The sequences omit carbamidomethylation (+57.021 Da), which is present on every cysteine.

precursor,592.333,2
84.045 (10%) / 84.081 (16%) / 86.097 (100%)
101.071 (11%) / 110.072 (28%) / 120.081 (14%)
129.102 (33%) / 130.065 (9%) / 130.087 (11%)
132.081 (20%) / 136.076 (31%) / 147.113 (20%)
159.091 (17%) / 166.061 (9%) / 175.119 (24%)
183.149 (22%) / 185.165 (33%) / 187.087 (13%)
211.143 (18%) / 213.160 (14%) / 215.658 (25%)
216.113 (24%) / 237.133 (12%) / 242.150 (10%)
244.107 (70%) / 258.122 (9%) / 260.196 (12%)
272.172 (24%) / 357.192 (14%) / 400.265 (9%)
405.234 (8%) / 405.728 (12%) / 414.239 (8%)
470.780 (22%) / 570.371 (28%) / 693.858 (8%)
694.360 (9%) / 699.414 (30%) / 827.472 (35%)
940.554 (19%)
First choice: GWLQEGLKPR (0.99)
Calculated mass: 1182.6509 Da; Backbone bonds with an ion: 7 of 9; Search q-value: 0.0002; Residues the ladder does not order: G1-W2, G6-L7
Explained peaks:
84.045 → imm E-H2O
84.081 → imm K-NH3
86.097 → imm L/I
101.071 → imm Q
159.091 → imm W
175.119 → y1
216.113 → a2
242.150 → int LQ
244.107 → b2
272.172 → y2
357.192 → b3
400.265 → y3
405.234 → y7-H2O++
405.728 → y7-NH3++
414.239 → y7++
470.780 → y8++
570.371 → y5
699.414 → y6
827.472 → y7
940.554 → y8

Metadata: The peptides result from digestion with trypsin. Spectra from Q Exactive HF-X, fragmentation method HCD.